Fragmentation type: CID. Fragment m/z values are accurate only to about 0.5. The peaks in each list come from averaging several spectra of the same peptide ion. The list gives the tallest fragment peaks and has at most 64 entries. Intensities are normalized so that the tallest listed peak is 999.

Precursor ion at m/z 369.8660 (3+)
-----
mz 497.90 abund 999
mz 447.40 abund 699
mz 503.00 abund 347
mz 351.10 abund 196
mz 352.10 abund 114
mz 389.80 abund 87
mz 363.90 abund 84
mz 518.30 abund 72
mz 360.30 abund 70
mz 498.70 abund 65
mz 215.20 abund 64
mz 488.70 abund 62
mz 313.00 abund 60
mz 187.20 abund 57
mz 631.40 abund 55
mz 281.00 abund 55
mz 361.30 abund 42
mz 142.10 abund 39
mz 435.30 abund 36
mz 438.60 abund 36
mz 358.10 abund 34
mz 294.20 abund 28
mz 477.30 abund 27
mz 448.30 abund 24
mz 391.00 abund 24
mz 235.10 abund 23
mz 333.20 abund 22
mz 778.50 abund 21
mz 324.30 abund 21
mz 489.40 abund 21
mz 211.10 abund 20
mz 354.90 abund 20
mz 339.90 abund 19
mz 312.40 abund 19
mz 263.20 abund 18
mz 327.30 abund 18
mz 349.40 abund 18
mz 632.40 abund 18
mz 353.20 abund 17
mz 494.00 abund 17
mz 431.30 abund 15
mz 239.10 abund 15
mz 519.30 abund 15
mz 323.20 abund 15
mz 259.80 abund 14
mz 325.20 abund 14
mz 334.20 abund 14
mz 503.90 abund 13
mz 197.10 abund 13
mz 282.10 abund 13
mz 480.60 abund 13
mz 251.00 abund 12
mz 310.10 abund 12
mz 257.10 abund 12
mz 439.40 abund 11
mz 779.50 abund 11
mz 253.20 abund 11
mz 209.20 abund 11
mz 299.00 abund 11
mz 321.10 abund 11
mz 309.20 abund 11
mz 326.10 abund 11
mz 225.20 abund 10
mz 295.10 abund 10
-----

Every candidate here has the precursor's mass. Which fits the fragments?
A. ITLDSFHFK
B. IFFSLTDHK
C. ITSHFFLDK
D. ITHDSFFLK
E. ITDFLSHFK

Select E (ITDFLSHFK).

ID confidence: almost certain, 99%
Peaks accounted for: 187.20 a_2; 215.20 b_2; 294.20 y_2; 363.90 parent-H2O+++; 389.80 y_6++; 447.40 y_7++; 477.30 b_4; 497.90 y_8++; 518.30 y_4; 519.30 y_4 isotope; 631.40 y_5; 632.40 y_5 isotope; 778.50 y_6; 779.50 y_6 isotope